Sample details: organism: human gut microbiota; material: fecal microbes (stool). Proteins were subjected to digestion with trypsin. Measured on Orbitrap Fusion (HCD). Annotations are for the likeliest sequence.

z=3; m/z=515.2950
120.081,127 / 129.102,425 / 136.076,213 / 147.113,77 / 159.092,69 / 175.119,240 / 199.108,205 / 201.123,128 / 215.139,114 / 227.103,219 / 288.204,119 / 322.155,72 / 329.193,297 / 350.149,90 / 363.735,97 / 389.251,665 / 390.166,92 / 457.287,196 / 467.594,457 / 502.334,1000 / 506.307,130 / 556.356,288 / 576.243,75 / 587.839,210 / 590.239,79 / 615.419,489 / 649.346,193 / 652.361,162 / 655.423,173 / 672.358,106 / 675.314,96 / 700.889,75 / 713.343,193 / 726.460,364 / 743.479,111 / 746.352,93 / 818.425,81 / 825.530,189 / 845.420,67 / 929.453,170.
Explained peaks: y1 175.12, y2 288.20, y3 389.25, y4 502.33, y5 615.42, y6 743.48, b6 672.36, b8 929.45, internal-LT 215.14
Putative peptide: VKDLTDEQLITLR
Assignment confidence: near certain, 99%
Elemental formula: C67H118N18O23 | Theoretical neutral mass: 1542.8617 Da | Bond coverage: 7 of 12 | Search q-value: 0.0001 | Measured neutral mass: 1542.863 Da